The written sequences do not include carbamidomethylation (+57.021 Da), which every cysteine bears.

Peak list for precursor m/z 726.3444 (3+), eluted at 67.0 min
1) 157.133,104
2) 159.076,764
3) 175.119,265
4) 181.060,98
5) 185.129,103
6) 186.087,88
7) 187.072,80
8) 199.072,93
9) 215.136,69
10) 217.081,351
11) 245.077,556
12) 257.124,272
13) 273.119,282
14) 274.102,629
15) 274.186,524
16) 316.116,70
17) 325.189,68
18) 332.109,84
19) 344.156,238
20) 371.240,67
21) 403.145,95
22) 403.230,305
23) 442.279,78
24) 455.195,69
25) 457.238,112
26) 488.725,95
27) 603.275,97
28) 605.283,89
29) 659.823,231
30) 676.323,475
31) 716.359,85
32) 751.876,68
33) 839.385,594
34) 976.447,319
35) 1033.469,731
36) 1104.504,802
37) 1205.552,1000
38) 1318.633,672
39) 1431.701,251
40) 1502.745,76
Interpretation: SADESGQALLTAGHYASDEVR 0.99
Modified residues: none
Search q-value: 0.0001
From protein: Spectrin alpha, non-erythrocytic 1 (SPTAN1, A0ABI8AFI9)
Precursor neutral mass: 2176.011 Da
Ions assigned: 157.133 is internal AL-CO, 159.076 is b2, 175.119 is y1, 185.129 is internal AL, 186.087 is internal GQ, 187.072 is internal AD, 199.072 is internal ES-H2O, 215.136 is internal LT, 217.081 is internal ES, 245.077 is internal DE, 257.124 is internal GQA, 273.119 is internal SGQ, 274.102 is b3, 274.186 is y2, 332.109 is internal DES, 344.156 is internal SGQA, 403.145 is b4, 403.230 is y3, 488.725 is y8++, 603.275 is y11++, 605.283 is y5, 659.823 is y12++, 676.323 is y6, 716.359 is y13++, 751.876 is y14++, 839.385 is y7, 976.447 is y8, 1033.469 is y9, 1104.504 is y10, 1205.552 is y11, 1318.633 is y12, 1431.701 is y13, 1502.745 is y14

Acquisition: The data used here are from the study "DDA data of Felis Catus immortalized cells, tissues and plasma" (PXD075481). Sample species: Felis catus. The digest was prepared with trypsin. Fragmentation: HCD; instrument: Q Exactive HF.